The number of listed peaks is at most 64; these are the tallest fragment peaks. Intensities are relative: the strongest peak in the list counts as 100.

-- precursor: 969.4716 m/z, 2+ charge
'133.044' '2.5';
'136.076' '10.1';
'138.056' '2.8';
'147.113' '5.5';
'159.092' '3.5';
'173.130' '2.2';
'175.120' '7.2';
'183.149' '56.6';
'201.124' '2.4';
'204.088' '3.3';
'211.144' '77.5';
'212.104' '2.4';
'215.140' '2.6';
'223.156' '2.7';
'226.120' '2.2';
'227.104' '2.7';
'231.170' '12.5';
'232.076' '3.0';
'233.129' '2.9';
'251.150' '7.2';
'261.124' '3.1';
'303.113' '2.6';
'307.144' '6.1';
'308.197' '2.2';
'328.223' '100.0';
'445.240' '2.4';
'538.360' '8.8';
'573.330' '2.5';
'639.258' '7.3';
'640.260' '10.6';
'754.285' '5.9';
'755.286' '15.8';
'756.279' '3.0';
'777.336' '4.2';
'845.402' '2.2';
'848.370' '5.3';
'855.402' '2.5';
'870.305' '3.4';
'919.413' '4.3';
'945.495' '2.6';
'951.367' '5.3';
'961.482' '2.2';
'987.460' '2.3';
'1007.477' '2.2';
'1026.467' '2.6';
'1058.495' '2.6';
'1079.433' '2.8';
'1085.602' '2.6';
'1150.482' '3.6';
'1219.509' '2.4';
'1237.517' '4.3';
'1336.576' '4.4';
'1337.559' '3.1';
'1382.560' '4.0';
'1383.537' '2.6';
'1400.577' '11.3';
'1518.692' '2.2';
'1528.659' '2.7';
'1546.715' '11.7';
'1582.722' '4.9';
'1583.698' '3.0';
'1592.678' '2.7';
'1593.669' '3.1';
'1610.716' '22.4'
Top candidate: GKNM[Oxidation]C[Carbamidomethyl]GLAAC[Carbamidomethyl]ASYPIPLV (prob. 99%)
Modified residues: oxidation on M4, carbamidomethylation on C5 and carbamidomethylation on C10 | Monoisotopic mass: 1936.9209 Da | Bond coverage: 8 of 17 | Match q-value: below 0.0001 | Protein: Pro-cathepsin H (CTSH, P09668) | Residues: 318-335 | Organism: Homo sapiens | Neutral mass: 1936.929 Da
Fragment ions:
- 231.17: y2+
- 328.22: y3+
- 538.36: y5+
- 777.34: b7+
- 848.37: b8+
- 919.41: b9+
- 1150.48: b11+
- 1237.52: b12+
- 1400.58: b13+
- 1610.72: b15+
- 1219.51: b12-H2O+
- 1336.58: b13-CH4SO+
- 1382.56: b13-H2O+
- 1546.72: b15-CH4SO+
- 1582.72: a15+
- 303.11: int. AAC[Carbamidomethyl]
- 308.20: int. PIP
- 133.04: immonium C(cam)
- 136.08: immonium Y

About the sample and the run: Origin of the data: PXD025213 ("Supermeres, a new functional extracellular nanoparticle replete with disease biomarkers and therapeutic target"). Sample source (organism): Homo sapiens. Proteins were proteolysed with trypsin. Tandem mass spectra were obtained on Q Exactive Plus by means of HCD fragmentation.